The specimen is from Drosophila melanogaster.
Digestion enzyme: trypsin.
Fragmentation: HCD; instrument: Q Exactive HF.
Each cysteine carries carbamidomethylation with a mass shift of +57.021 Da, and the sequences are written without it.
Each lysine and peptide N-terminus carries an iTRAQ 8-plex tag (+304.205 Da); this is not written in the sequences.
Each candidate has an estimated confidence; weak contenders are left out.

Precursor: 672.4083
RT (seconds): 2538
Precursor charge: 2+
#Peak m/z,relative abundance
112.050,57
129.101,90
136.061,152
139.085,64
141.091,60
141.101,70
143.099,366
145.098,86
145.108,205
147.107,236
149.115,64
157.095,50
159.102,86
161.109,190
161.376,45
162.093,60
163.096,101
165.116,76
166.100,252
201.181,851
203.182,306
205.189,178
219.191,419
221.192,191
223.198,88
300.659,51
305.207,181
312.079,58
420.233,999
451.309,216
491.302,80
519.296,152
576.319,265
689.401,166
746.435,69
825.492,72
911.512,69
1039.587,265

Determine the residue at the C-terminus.
Lysine (K).

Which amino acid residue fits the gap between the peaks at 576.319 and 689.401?
With a residue mass of 113.084, leucine or isoleucine (L/I) matches the gap of 113.082.

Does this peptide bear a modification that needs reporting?
No, none to report.

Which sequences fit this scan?
DVGLGFK
Reliability: 98%

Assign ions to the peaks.
| m/z | ion |
|---|---|
| 305.207 | tag ion |
| 420.233 | b1 |
| 451.309 | y1 |
| 491.302 | a2 |
| 519.296 | b2 |
| 576.319 | b3 |
| 689.401 | b4 |
| 825.492 | y5 |